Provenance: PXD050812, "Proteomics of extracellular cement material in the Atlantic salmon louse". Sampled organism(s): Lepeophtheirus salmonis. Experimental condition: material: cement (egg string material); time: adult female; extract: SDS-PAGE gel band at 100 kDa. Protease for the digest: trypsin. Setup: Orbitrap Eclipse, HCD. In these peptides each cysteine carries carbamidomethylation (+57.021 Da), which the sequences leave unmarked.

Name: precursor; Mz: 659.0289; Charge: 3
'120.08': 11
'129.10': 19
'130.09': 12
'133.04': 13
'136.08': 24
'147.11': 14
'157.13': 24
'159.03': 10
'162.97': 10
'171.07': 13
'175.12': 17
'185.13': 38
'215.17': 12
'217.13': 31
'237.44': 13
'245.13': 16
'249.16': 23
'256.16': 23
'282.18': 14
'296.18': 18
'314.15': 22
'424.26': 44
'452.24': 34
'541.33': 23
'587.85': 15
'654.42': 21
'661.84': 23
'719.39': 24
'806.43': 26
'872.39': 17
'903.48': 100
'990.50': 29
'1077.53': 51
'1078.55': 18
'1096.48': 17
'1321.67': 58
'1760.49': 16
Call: IAAVSVLPFSSPSTTELQK
Estimated confidence: near certain
Other contenders: none close
Molecular formula: C89H147N21O29
Monoisotopic mass: 1974.0674 Da
Order not shown by the fragments: I1-A2, V4-V6, P8-F9, T14-Q18
Peak assignments:
* 120.08 = imm F
* 129.10 = y_1-H2O
* 130.09 = y_1-NH3
* 147.11 = y_1
* 157.13 = a_2
* 185.13 = b_2
* 217.13 = int PF-CO
* 245.13 = int PF
* 256.16 = b_3
* 424.26 = b_5-H2O
* 452.24 = y_8++
* 541.33 = b_6
* 654.42 = b_7
* 719.39 = y_6
* 806.43 = y_7
* 903.48 = y_8
* 990.50 = y_9
* 1077.53 = y_10
* 1321.67 = y_12